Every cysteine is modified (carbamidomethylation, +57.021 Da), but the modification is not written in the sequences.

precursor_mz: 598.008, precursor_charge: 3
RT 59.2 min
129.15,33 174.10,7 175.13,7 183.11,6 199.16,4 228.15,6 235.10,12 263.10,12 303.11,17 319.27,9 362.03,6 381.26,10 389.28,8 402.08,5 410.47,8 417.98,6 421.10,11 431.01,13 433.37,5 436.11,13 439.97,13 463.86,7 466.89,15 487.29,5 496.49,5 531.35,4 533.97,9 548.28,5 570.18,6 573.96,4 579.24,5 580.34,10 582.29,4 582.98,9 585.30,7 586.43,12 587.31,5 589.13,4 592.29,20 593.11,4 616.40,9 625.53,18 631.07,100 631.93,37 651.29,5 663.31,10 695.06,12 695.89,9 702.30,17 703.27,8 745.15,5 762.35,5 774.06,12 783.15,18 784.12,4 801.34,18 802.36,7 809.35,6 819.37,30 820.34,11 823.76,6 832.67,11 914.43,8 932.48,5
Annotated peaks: 175.13 y1 +R | 531.35 y5 | 702.30 y7 +GN | 801.34 y8 +V | 914.43 y9 +L | 625.53 y12^2 +PHT | 783.15 y15^2 +TTL | 832.67 y16^2 +V | 228.15 b2 +KV | 389.28 b7^2 | 439.97 b8^2 +T | 496.49 b9^2 +L | 631.07 b12^2 +VGN | 616.40 y12-H2O^2 | 774.06 y15-H2O^2 | 592.29 precursor-H2O^3 | 703.27 y7+i | 802.36 y8+i
Likeliest peptide: KVTTLPHTLVGNTSAPR
Assignment confidence: high
Molecular formula: C78H134N24O24
Calculated mass: 1791.0003 Da
Matched intensity: 40%
Bond coverage: 9 of 16
Source protein: Patatin-like phospholipase domain-containing protein 7 (Pnpla7, A2AJ88)
Protein's organism: Mus musculus
Precursor neutral mass: 1791.002 Da

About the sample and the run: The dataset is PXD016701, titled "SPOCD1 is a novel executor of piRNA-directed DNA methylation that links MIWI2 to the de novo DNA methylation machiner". Taxonomy: Mus musculus. The protease used was trypsin. These are HCD spectra acquired on Orbitrap Fusion Lumos. Fragments were measured at unit resolution, so match them within 0.5 m/z.